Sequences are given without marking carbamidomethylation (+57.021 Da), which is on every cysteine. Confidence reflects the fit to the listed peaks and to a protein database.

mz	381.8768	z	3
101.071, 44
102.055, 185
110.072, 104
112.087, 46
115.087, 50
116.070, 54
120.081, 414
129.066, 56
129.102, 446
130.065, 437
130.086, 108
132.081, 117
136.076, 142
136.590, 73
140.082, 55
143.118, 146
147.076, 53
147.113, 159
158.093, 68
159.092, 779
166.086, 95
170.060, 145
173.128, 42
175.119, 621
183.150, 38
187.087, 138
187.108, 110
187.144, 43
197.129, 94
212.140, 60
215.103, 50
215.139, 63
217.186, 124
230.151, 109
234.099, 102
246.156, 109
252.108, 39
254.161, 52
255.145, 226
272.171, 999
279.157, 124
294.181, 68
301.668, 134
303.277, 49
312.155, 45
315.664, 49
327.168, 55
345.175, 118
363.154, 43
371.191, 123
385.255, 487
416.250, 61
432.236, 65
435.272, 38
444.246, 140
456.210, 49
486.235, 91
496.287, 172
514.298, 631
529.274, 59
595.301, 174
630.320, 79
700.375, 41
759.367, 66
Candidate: TKDVWEIPR 98%
PTMs: none
Elemental formula: C52H82N14O15
Calculated mass: 1142.6084 Da
Matched intensity: 55%
Cleavages seen: 7 of 8
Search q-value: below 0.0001
Source protein: Tyrosine-protein kinase Fyn (FYN, P06241)
Taxon: Homo sapiens
Precursor neutral mass: 1142.609 Da
Annotated peaks: 102.055 immonium E, 112.087 immonium R-NH3, 136.590 y2++, 158.093 y1-NH3, 159.092 immonium W, 175.119 y1, 187.108 DV-CO internal, 212.140 b2-H2O, 215.103 DV internal, 230.151 b2, 254.161 y2-H2O, 255.145 y2-NH3, 272.171 y2, 315.664 b5++, 327.168 b3-H2O, 345.175 b3, 385.255 y3, 416.250 a4, 444.246 b4, 496.287 y4-H2O, 514.298 y4, 529.274 KDVW internal, 630.320 b5, 700.375 y5, 759.367 b6

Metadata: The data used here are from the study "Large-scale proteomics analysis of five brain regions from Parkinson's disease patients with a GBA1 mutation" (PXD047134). In terms of species, the sample is from Homo sapiens. Recorded for this sample: material: brain tissue; clinical group: idiopathic Parkinson's disease. Enzyme: trypsin. Instrument used: Q Exactive HF. Fragmentation used: HCD.